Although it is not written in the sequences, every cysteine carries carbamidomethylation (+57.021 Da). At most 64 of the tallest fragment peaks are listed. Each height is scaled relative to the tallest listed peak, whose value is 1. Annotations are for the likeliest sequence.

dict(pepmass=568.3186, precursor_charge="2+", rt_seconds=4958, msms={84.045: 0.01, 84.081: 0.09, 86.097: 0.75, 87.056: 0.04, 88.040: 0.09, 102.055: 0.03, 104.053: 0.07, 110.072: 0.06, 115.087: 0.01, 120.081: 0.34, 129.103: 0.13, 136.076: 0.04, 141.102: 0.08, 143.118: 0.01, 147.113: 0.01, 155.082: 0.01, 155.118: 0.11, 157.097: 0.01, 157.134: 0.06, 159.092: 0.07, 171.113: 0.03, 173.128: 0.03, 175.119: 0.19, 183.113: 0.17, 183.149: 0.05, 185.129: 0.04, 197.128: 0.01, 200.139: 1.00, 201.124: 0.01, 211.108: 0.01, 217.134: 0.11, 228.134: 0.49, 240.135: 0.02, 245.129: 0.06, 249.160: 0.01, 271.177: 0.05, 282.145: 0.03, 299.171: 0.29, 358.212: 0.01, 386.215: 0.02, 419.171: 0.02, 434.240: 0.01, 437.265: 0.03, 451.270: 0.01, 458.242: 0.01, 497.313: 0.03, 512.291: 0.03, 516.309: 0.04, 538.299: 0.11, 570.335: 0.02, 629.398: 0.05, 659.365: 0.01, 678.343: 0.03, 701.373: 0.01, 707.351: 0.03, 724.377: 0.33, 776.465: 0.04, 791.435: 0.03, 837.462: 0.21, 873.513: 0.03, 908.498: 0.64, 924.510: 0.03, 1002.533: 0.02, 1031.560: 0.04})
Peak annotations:
a2: 200.139
imm. L/I: 86.097
y7: 908.498
b2: 228.134
y5: 724.377
b3: 299.171
y6: 837.462
y1: 175.119
y4: 538.299
imm. W: 159.092
int. IA-CO: 157.134
a3: 271.177
imm. Y: 136.076
int. IA: 185.129
a1: 87.056
b3-NH3: 282.145
y5-NH3: 707.351
y3: 451.270
int. AIWS: 458.242
y3-NH3: 434.240
b2-NH3: 211.108
Peptide candidates: {"NIAIWSYIR": 0.99}
Modified residues: none; Monoisotopic mass: 1134.6186 Da; Cleavages seen: 6 of 8; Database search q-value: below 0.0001; Source protein: Tryptophan halogenase (MXAN_1285, Q1DCT1); Organism: Myxococcus xanthus; Measured neutral mass: 1134.623 Da
Likely interfering peptide: RGVQAFITEMLAPNR (3+), giving y3 386.215, b5 512.291, y5 570.335, b6 659.365, y6 701.373, b9 1002.533

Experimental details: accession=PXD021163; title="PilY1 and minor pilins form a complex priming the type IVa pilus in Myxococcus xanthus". In terms of species, the sample is from Myxococcus xanthus DK 1622. Sample details: strain: DK1622 derivative. Protease used: trypsin. Source instrument: Q Exactive.